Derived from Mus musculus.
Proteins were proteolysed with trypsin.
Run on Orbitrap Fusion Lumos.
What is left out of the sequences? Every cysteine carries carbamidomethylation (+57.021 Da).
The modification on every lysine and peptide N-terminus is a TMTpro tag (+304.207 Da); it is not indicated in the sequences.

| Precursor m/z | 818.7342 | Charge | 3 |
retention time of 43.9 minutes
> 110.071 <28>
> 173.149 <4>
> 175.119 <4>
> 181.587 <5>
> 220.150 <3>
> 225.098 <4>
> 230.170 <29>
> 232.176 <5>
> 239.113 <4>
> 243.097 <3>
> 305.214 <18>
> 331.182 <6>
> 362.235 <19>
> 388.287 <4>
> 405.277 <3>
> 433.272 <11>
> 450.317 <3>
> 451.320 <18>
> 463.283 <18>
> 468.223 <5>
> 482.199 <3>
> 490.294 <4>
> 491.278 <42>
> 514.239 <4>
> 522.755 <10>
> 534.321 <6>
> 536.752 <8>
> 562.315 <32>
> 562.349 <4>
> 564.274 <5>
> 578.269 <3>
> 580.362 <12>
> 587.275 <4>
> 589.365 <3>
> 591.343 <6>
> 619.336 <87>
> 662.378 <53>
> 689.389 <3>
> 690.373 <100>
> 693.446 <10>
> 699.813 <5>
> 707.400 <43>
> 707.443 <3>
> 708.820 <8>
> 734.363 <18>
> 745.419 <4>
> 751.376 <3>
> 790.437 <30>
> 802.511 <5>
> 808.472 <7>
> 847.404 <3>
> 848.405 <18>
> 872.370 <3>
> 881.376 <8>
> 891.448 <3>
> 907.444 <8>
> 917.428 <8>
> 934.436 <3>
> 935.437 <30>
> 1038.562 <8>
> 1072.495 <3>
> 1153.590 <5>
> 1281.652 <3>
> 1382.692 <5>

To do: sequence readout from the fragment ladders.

Since the precursor at m/z 818.7342 has charge 3+, its neutral mass is 2453.181 Da.

Beginning at water plus a proton (19.018), read the y ions from the C-terminus:
y1 451.320: +432.302 = K(+304.21)
y2 580.362: +129.042 = E
y3 693.446: +113.084 = L/I
y4 808.472: +115.026 = D
y6 1038.562: +230.090 = a gap, perhaps E + T, or M + V
y7 1153.590: +115.028 = D
y8 1281.652: +128.062 = Q
y9 1382.692: +101.040 = T
Spacing between the final y ion and MH+: 1071.50 = a stretch that the mass alone does not identify

Start at 1.007 (a proton) and follow the b series from the N-terminus:
b1 433.272: +432.265 = Q with the terminal +304.21
b2 490.294: +57.022 = G
b3 619.336: +129.042 = E
b4 734.363: +115.027 = D
b5 848.405: +114.042 = N
b6 935.437: +87.032 = S
b7 1072.495: +137.058 = H

Combined: QGEDNSHTQD<230.090>DLEK. These steps give only the mass of each gap. Leu and Ile weigh the same, so both are written L.

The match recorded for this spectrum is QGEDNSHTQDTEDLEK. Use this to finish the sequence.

- TE: calculated 230.090, observed 230.090
Peptide mass: 2453.180 Da (calculated).

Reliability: 99%
Assignments:
immonium H	110.071
cleaved tag	305.214
a1	405.277
b1	433.272
y1	451.320
internal HTQD	482.199
b2	490.294
b7++	536.752
y2-H2O	562.349
b8-H2O++	578.269
y2	580.362
b8++	587.275
a3	591.343
b3	619.336
y3	693.446
b10-H2O++	699.813
b10++	708.820
b4	734.363
y10-H2O++	751.376
y4	808.472
b5	848.405
b13-H2O++	872.370
b13++	881.376
a6	907.444
b6-H2O	917.428
b6	935.437
y6	1038.562
b7	1072.495
y7	1153.590
y8	1281.652
y9	1382.692